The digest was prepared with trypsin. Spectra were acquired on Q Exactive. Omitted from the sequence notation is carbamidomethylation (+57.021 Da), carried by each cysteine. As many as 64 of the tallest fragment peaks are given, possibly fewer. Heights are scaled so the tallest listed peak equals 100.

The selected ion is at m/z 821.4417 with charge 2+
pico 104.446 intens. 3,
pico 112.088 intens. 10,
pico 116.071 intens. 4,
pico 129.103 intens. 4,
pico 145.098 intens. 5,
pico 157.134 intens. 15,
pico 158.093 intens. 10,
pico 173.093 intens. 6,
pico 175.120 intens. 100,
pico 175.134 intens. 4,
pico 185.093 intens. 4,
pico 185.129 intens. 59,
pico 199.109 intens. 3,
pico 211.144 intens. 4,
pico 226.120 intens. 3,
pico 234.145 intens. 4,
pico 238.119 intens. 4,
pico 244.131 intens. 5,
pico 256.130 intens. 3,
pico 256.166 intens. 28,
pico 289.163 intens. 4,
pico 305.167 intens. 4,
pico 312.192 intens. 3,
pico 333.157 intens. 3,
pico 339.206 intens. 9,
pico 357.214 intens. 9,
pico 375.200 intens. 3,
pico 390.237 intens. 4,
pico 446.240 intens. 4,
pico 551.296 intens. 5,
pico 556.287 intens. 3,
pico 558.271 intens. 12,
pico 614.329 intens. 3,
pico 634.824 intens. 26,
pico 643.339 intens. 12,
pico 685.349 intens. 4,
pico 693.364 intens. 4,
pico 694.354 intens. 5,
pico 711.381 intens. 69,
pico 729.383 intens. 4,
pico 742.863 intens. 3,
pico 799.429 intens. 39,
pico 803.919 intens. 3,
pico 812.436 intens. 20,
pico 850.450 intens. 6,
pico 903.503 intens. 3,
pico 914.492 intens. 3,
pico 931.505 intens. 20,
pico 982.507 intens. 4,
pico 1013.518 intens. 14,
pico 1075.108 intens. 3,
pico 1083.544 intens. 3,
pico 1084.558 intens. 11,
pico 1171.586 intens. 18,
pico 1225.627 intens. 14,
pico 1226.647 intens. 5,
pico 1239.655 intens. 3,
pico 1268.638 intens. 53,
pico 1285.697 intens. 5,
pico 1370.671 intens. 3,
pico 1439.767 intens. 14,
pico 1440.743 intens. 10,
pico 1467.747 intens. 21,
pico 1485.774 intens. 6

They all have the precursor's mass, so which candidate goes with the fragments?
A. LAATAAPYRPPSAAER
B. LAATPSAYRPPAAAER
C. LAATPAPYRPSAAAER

B
Matches (b and y ions) = 9 for A, 12 for B and 9 for C.

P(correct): 99%
Assignments: imm. R-17 (112.088); internal AT-28 (145.098); a_2 (157.134); y_1-17 (158.093); internal AT (173.093); y_1 (175.120); internal PS (185.093); b_2 (185.129); internal TP (199.109); internal AAT-18 (226.120); internal PSA-18 (238.119); internal AAT (244.131); internal PSA (256.130); b_3 (256.166); b_4-18 (339.206); b_4 (357.214); y_3 (375.200); y_4 (446.240); y_10^2 (551.296); y_6 (614.329); y_12-17^2 (634.824); y_12^2 (643.339); y_13-17^2 (685.349); y_7-18 (693.364); y_7-17 (694.354); y_7 (711.381); y_14^2 (729.383); prec-18^2 (812.436); y_8-17 (850.450); a_9 (903.503); b_9 (931.505); y_9-17 (1013.518); y_10-17 (1084.558); y_11-17 (1171.586); y_12-17 (1268.638); y_14-17 (1440.743)